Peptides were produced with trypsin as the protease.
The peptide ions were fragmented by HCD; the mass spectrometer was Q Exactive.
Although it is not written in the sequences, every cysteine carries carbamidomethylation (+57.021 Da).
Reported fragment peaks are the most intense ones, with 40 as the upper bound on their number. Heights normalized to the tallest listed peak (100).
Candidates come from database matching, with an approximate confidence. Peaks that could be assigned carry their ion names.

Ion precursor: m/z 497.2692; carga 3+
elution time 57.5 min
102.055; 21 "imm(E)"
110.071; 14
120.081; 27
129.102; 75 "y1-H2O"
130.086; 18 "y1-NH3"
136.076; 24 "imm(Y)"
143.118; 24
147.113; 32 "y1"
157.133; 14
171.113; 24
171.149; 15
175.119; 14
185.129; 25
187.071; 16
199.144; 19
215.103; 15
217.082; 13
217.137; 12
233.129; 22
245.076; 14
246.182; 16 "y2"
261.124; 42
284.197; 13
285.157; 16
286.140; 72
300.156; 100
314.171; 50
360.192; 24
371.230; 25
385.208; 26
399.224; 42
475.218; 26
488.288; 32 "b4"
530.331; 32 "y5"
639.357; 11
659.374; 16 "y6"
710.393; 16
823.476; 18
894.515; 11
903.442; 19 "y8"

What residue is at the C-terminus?
Lysine, i.e. K.

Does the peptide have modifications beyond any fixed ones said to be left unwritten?
No, none.

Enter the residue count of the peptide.
Number of residues: 13.

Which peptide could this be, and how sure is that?
  KVPYVDEEGNLVK: very strong, 99%